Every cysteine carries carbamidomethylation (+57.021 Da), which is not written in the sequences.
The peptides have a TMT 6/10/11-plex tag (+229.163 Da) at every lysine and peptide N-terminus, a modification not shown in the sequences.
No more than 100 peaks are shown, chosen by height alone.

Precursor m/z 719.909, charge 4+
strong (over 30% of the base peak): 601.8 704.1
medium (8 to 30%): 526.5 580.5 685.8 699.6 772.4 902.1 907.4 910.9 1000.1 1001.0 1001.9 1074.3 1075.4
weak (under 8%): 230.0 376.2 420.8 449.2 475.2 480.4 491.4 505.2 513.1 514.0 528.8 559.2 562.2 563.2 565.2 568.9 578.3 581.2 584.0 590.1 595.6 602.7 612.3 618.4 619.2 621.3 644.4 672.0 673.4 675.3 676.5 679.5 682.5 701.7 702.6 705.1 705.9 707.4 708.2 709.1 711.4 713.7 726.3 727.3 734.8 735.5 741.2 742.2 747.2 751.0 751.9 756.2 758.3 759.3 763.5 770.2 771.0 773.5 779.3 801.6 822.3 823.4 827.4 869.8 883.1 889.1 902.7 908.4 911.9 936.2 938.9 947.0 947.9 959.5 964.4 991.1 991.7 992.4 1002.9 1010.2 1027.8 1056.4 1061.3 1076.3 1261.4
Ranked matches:
1. LTDISVTDPEKYPHM(+15.99)LSVK	99%
Chemical formula: C121[13C]12H217N26[15N]3O38S
Calculated monoisotopic mass: 2875.5974 Da
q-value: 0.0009
Source protein: U6 snRNA-associated Sm-like protein LSm2 (LSM2, Q9Y333)
Ions assigned:
376.2 y1
475.2 y2
526.5 y9^3
559.2 b3
562.2 y3
563.2 y3 isotope
601.8 y11^3
675.3 y4
685.8 b14^3
759.3 b5
772.4 b16^3
822.3 y5
902.1 y11^2 or b12-H2O^2
910.9 b12^2
1074.3 b8
1075.4 b8 isotope

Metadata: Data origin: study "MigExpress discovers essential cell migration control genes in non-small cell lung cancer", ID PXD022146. Species of origin: Homo sapiens. Experimental condition: material: cultured cells (cell lysate); medium: RPMI with 10% FBS. The protease used was trypsin. The spectra come from Orbitrap Fusion Lumos, and fragmentation was by CID. MS2 resolution: low (0.5 m/z tolerance).